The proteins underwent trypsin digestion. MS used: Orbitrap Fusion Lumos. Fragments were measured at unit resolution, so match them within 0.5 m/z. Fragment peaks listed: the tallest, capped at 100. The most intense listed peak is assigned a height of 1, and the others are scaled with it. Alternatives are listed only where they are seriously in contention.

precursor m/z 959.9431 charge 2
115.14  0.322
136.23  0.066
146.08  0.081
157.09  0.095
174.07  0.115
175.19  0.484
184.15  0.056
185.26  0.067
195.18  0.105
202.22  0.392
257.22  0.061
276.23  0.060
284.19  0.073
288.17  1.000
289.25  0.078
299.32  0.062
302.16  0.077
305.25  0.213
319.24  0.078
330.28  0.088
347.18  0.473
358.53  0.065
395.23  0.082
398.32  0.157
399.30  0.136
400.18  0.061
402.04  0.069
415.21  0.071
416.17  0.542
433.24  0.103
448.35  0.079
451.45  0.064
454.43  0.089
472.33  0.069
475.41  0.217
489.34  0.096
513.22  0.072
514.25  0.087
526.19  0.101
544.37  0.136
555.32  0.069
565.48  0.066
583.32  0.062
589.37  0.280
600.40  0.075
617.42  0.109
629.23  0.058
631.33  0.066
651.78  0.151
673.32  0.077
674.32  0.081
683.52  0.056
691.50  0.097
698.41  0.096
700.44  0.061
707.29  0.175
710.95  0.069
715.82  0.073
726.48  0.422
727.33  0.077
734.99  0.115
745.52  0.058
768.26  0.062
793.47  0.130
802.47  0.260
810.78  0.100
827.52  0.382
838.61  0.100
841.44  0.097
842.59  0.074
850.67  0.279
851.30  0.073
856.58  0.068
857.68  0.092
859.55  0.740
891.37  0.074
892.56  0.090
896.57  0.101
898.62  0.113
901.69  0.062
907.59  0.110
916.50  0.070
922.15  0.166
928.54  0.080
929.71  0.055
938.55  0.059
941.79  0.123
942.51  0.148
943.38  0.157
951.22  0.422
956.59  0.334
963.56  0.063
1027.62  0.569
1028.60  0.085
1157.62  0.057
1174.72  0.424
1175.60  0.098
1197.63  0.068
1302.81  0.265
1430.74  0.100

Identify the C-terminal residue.
Arginine [R].

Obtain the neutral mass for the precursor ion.
From (m/z − 1.00728) × 2 we get 1917.872 Da.

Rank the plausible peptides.
SNPW(+3.99)QQFAETHNKGDR
How sure: 90%

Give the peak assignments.
174.07 a2; 175.19 y1; 184.15 b2-H2O; 185.26 b2-NH3; 202.22 b2; 299.32 b3; 330.28 y3-NH3; 347.18 y3; 472.33 b4-NH3; 475.41 y4; 489.34 b4; 589.37 y5 or a5; 600.40 b5-NH3; 617.42 b5; 726.48 y6; 727.33 y6 iso1; 745.52 b6; 827.52 y7; 850.67 y14-H2O(2+); 859.55 y14(2+); 892.56 b7; 916.50 y15(2+); 938.55 y8-H2O; 951.22 precursor-H2O(2+); 956.59 y8; 963.56 b8; 1027.62 y9; 1028.60 y9 iso1; 1157.62 y10-NH3; 1174.72 y10; 1302.81 y11; 1430.74 y12

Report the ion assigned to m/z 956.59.
m/z 956.59 corresponds to y8, i.e. the last 8 residues (ETHNKGDR), charge 1+.